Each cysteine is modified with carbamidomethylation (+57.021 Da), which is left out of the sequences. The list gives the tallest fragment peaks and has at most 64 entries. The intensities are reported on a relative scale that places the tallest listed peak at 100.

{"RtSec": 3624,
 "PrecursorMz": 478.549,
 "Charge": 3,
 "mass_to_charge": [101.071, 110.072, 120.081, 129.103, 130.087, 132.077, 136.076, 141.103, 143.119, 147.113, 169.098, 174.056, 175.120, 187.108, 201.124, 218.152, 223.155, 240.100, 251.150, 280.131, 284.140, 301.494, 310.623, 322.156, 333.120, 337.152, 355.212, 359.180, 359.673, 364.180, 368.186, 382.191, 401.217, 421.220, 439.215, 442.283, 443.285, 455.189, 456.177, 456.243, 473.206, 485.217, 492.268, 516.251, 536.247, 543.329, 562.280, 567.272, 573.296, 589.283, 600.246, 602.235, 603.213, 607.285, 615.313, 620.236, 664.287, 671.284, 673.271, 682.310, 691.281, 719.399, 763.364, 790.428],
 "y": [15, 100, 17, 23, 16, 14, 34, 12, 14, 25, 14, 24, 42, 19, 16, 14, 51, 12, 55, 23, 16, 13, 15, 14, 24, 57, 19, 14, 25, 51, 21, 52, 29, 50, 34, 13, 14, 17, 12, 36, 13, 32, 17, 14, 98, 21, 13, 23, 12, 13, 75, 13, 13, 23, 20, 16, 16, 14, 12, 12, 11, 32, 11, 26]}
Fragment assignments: {"immonium H": 110.072, "y4-CH4SO": 536.247, "y4": 600.246, "b2": 251.150, "b3": 382.191, "a2": 223.155, "b3-H2O": 364.180, "y3-CH4SO": 421.220, "y1": 175.120, "immonium Y": 136.076, "b4": 439.215, "y3": 485.217, "y5-CH4SO": 607.285, "b5": 567.272, "b5++": 284.140, "b6": 664.287, "immonium Q": 101.071, "y5": 671.284, "y2": 322.156, "b7": 763.364}
First choice: HIMGQN(-17.03)VADYM(+15.99)R (prob. 75%)

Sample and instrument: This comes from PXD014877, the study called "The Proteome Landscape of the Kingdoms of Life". Proteins were proteolysed with trypsin. Peptides were fragmented with HCD and the spectra were recorded on Q Exactive.